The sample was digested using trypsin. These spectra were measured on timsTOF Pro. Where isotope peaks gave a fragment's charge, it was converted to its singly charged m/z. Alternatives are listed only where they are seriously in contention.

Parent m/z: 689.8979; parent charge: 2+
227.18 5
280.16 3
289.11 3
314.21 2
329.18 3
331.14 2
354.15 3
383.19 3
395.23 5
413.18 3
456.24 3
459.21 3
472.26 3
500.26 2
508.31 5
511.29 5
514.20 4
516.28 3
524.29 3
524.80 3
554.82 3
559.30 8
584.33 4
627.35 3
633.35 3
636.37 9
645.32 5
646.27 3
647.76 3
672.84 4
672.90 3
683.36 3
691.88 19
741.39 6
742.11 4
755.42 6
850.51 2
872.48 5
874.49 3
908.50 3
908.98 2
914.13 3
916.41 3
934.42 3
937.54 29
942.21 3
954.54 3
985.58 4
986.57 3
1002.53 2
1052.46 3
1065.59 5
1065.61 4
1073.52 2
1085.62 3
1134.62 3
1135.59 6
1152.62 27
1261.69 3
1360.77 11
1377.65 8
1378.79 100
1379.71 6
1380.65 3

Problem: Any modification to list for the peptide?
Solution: Yes. Modification(s): hydroxyisobutyrylation on K6.

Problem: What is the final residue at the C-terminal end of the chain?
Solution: K (lysine).

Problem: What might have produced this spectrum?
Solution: ILSQSK[hydroxyisobutyryl]GAITFK
Estimated confidence: very likely

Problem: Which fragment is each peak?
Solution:
ion	m/z
b2	227.18
b3	314.21
y3	395.23
y4	508.31
b5-H2O	511.29
y9-H2O(2+)	524.29
y11(2+)	633.35
y6	636.37
y7	850.51
y8	937.54
y9	1065.59
b10	1085.62
y10-H2O	1134.62
y10-NH3	1135.59
y10	1152.62
p	1378.79

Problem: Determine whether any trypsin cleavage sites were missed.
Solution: None.

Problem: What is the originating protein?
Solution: MAGUK p55 subfamily member 7 (Mpp7, Q8BVD5), residues 204 to 215.

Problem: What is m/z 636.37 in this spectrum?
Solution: The ion y6 accounts for m/z 636.37: the last 6 residues (GAITFK), charge 1+.

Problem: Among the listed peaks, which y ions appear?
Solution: y3, y4, y6, y7, y8, y9, y10 and y11.